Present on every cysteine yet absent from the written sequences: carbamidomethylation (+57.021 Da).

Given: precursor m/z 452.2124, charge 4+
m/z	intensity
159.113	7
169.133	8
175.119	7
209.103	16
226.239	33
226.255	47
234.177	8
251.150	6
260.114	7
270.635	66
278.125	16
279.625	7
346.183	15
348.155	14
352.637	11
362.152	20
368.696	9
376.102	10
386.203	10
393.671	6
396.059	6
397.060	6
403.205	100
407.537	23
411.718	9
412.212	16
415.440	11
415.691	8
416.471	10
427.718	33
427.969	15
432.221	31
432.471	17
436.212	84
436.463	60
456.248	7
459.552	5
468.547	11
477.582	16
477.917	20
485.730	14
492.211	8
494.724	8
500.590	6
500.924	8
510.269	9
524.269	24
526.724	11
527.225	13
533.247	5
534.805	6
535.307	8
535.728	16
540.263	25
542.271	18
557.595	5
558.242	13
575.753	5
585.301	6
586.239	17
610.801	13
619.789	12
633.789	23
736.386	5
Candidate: HAS(+79.97)PIHLM(+15.99)SPVHGGGGR (0.99)
PTMs: phosphorylation on S3 and oxidation on M8
Theoretical neutral mass: 1804.8192 Da
Precursor error: +0.7 ppm
Bond coverage: 11 of 16
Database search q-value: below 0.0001
Order not shown by the fragments: H1-A2, P4-I5, P10-V11
Ions assigned:
175.119 y1
209.103 b2
251.150 int. IH
270.635 y6++
278.125 b3-H3PO4
346.183 y4
362.152 b6++
368.696 y8++
376.102 b3
403.205 y5
407.537 y12+++
412.212 y9++
427.718 prec-H3PO4++++
427.969 prec-H3PO4++++ M+1
436.212 prec-CH4SO++++
436.463 prec-CH4SO++++ M+1
468.547 b12+++
477.582 y14+++
477.917 y14+++ M+1
485.730 y10++
492.211 b8++
510.269 y11-CH4SO++
526.724 b9-H2O++
527.225 b9-H2O++ M+1
533.247 y15+++
535.728 b9++
540.263 y6
542.271 y11++
558.242 a5
586.239 b5
610.801 y12++
633.789 b11++
736.386 y8

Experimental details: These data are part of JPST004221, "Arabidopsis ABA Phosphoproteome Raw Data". Organism(s): Arabidopsis thaliana. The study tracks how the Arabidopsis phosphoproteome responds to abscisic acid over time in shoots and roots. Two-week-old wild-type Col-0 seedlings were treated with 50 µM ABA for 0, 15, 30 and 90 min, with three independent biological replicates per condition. Recorded for this sample: strain: Col-0; genotype: wild type; material: root; treatment: abscisic acid (ABA); dose: 50 µM; time: 0 min; extract: phosphopeptide enrichment (HAMMOC). Digestion enzyme: trypsin. Spectra were acquired by HCD fragmentation; the instrument was Q Exactive.